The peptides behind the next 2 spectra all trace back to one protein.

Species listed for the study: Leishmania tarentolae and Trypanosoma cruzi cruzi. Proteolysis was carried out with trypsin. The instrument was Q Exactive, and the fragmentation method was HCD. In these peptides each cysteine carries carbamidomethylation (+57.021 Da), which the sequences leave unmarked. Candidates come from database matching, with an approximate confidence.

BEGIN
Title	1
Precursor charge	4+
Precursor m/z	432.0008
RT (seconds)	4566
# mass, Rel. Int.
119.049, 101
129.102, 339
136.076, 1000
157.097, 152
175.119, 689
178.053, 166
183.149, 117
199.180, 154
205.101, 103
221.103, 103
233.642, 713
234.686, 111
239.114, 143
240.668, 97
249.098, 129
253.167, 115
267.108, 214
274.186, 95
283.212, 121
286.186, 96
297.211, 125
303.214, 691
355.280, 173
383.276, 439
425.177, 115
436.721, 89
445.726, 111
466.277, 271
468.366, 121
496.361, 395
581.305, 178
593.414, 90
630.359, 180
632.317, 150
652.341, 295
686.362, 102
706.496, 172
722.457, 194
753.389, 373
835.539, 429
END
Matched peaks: imm Y (136.08); y1 (175.12); a2 (199.18); int HT-H2O (221.10); y3²⁺ (233.64); int HT (239.11); int EH-H2O (249.10); int EH (267.11); y2-NH3 (286.19); b5²⁺ (297.21); y2 (303.21); a3 (355.28); b3 (383.28); int HTAD (425.18); y7-H2O²⁺ (436.72); y7²⁺ (445.73); y3 (466.28); a4 (468.37); b4 (496.36); y4 (581.31); b5 (593.41); b11²⁺ (630.36); y5 (652.34); b6 (706.50); y6 (753.39); b7 (835.54)
Plausible peptides:
  LLRIPLEHTADYKR, 0.99

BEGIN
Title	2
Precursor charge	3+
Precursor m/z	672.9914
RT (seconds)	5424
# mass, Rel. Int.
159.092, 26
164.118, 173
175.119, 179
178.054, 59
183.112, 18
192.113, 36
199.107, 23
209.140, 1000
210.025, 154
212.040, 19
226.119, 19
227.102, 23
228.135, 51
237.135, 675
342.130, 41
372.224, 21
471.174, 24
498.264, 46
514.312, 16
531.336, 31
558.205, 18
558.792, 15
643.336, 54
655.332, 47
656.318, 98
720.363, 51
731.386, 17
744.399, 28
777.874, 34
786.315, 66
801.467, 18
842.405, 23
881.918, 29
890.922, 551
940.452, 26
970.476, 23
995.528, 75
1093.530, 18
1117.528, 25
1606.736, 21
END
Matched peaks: y1 (175.12); int PE-CO (199.11); a2 (209.14); int PE (227.10); b2 (237.14); int PED (342.13); int PEDE (471.17); y8²⁺ (498.26); y4-NH3 (514.31); y4 (531.34); int PEDES (558.21); y12²⁺ (720.36); y6-NH3 (744.40); y13²⁺ (777.87); y14²⁺ (842.41); y15-H2O²⁺ (881.92); y15²⁺ (890.92); y16²⁺ (940.45); y8 (995.53); y9-NH3 (1093.53)
Plausible peptides:
  HVPEDESLDAYTESLRR, 0.99

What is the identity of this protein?
Kinteoplast poly(A) polymerase complex 1 subunit (LtaPh_3228700, A0A640KPE5, Leishmania tarentolae).

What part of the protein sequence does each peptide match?
HVPEDESLDAYTESLRR (391-407), LLRIPLEHTADYKR (444-457).

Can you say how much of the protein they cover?
They cover 31 of 838 residues (4%).